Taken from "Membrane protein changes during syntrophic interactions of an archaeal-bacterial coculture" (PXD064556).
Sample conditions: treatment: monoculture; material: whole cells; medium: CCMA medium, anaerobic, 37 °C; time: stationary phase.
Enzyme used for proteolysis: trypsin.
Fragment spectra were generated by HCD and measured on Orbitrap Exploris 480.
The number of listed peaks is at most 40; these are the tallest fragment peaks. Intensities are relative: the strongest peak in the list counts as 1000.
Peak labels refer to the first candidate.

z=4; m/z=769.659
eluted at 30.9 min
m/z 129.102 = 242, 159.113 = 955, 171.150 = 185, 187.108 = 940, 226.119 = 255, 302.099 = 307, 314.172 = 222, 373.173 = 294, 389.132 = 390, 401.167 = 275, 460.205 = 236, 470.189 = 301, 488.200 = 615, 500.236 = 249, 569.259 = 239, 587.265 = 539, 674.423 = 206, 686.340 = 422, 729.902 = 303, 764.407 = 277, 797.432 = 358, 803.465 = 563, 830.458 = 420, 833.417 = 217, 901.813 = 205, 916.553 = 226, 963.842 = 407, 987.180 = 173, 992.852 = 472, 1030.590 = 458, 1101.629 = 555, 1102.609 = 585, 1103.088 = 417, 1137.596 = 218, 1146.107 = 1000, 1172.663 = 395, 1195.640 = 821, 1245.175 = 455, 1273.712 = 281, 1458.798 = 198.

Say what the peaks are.
129.10 (y1-H2O) | 159.11 (y4(3+)) | 187.11 (b2) | 226.12 (b3-H2O) | 302.10 (int. GED) | 314.17 (int. DVV) | 373.17 (b4) | 389.13 (int. SGED) | 401.17 (int. GEDV) | 460.21 (a5) | 470.19 (b5-H2O) | 488.20 (b5) | 569.26 (b6-H2O) | 587.27 (b6) | 674.42 (y6) | 686.34 (b7) | 729.90 (y14(2+)) | 764.41 (y22(3+)) | 797.43 (y23(3+)) | 803.47 (y7) | 830.46 (y24(3+)) | 901.81 (y26(3+)) | 916.55 (y8) | 963.84 (y28(3+)) | 992.85 (y29(3+)) | 1030.59 (y9) | 1101.63 (y10) | 1137.60 (y22-NH3(2+)) | 1146.11 (y22(2+)) | 1172.66 (y11) | 1195.64 (y23(2+)) | 1245.18 (y24(2+)) | 1273.71 (y12) | 1458.80 (y14)

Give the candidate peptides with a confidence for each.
{"VSGEDVVVSGANKEFVGQTAANIEQATKVK": "confident, 99%"}

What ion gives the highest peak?
The peak at m/z 1146.107 is assigned to y22(2+), which represents the last 22 residues (SGANKEFVGQTAANIEQATKVK), charge 2+.

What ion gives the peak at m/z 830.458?
You are looking at y24(3+) at m/z 830.458, which corresponds to the last 24 residues (VVSGANKEFVGQTAANIEQATKVK), charge 3+.

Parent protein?
Large ribosomal subunit protein uL6 (rpl6, Q6LXD7, Methanococcus maripaludis), residues 132 to 161.

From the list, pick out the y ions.
y4, y6, y7, y8, y9, y10, y11, y12, y14, y22, y23, y24, y26, y28 and y29.